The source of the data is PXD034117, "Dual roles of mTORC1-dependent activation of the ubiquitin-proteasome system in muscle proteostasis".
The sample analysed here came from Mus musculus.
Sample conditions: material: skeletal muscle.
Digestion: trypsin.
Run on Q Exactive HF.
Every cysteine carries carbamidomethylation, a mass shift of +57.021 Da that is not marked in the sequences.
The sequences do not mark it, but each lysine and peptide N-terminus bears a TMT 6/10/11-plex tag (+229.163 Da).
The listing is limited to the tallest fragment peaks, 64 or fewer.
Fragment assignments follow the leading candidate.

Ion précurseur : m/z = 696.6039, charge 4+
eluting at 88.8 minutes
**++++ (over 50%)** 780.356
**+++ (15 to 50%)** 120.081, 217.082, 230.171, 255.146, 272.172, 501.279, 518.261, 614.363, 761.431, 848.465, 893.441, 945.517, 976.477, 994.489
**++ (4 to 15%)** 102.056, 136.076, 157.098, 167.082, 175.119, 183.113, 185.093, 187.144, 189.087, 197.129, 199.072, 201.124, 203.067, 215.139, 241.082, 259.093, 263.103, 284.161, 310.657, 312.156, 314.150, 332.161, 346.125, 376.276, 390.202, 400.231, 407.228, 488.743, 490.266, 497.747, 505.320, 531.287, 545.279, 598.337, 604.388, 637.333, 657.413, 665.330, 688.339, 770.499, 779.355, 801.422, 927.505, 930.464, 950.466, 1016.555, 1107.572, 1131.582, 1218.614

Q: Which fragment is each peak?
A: y1 +R 175.119 | y2 +P 272.172 | y3 +Q 400.231 | y4 +T 501.279 | y5 +I 614.363 | y6 +F 761.431 | y7 +S 848.465 | y8 +P 945.517 | y9 +A 1016.555 | y10 +D 1131.582 | y11 +S 1218.614 | b1 +C 390.202 | b2 +Q 518.261 | b3 +F 665.330 | b4 +D 780.356 | b5 +L 893.441 | b6 +T 994.489 | b7 +L 1107.572 | y2-NH3 255.146 | y8-H2O 927.505 | b6-H2O 976.477 | a2 490.266 | a3 637.333 | int. PS-CO 157.098 | int. PS-H2O 167.082 | int. LS-H2O 183.113 | int. PS 185.093 | int. LT-CO 187.144 | int. SE-CO 189.087 | int. LT-H2O 197.129 | int. SE-H2O 199.072 | int. LS 201.124 | int. SD 203.067 | int. LT 215.139 | int. SE 217.082 | int. EE-H2O 241.082 | int. EE 259.093 | int. FD 263.103 | int. PSF-H2O 314.150 | int. PSF 332.161 | int. SEE 346.125 | immonium E 102.056 | immonium F 120.081 | cleaved tag 230.171

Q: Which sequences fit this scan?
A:
- CQFDLTLSEELSDAPSFITQPR, probability 99%

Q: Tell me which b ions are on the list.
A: b1, b2, b3, b4, b5, b6 and b7.